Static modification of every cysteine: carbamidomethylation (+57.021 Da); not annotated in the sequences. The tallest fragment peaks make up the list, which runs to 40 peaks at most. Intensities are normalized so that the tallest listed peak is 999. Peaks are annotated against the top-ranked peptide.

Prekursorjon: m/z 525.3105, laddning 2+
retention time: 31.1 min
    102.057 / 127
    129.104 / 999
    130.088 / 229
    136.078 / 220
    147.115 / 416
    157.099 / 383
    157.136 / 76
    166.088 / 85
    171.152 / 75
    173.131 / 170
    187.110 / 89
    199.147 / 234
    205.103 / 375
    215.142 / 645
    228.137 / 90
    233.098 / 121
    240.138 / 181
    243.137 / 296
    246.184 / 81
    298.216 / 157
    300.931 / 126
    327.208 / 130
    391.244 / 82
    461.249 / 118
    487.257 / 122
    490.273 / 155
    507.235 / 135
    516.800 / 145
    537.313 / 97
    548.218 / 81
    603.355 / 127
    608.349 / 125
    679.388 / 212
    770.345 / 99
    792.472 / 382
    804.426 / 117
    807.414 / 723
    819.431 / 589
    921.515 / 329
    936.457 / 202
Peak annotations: 102.057 [imm E], 129.104 [y1-H2O], 130.088 [y1-NH3], 136.078 [imm Y], 147.115 [y1], 240.138 [b2-H2O], 246.184 [y2], 327.208 [internal LAAA], 516.800 [precursor-NH3²⁺], 537.313 [y5], 608.349 [y6], 679.388 [y7], 792.472 [y8], 921.515 [y9]
Plausible peptides:
- KELAAAGYVK (0.99)
PTMs: none | Precursor error: +14.0 ppm | Bonds covered: 7 of 9 | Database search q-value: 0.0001 | Source protein: Lipid II isoglutaminyl synthase (glutamine-hydrolyzing) subunit MurT (murT, A0AAW9K1L7) | Protein positions: 437-446 | Protein's organism: Carnobacterium maltaromaticum | Precursor neutral mass: 1048.606 Da

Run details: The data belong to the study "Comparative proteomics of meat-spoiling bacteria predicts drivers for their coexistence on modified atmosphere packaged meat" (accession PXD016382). Digested with trypsin. MS2 spectra: HCD, acquired on Q Exactive HF-X.